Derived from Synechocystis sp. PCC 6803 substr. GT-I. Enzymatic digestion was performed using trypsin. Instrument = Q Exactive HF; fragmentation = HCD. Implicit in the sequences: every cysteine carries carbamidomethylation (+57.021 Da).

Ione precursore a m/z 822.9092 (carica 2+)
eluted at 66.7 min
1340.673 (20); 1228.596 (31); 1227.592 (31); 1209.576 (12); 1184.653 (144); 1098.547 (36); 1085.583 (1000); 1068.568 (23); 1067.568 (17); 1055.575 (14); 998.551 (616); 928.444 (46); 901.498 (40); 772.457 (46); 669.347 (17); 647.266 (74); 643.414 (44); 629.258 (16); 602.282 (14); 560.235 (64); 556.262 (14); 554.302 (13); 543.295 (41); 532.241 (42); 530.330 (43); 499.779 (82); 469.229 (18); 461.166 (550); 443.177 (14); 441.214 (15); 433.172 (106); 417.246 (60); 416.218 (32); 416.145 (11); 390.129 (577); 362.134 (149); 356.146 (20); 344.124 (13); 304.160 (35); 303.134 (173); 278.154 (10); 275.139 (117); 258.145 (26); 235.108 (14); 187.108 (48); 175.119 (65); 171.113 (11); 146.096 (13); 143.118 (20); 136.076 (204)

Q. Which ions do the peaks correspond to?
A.
- imm. Y, 136.076
- AV-CO internal, 143.118
- AV internal, 171.113
- y1, 175.119
- VS internal, 187.108
- YA internal, 235.108
- AVS internal, 258.145
- y2, 304.160
- PEE internal, 356.146
- a3, 362.134
- b3, 390.129
- y3, 417.246
- a4, 433.172
- SPEE internal, 443.177
- b4, 461.166
- PEEL internal, 469.229
- y8^2+, 499.779
- y4, 530.330
- a5, 532.241
- y9^2+, 543.295
- b5, 560.235
- b6-H2O, 629.258
- y5, 643.414
- b6, 647.266
- y6, 772.457
- y7, 901.498
- y8, 998.551
- y9-H2O, 1067.568
- y9-H2O iso1, 1068.568
- y9, 1085.583
- y10, 1184.653

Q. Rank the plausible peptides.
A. (pyro)-QDYAVSPEELLLER
Posterior probability: 0.99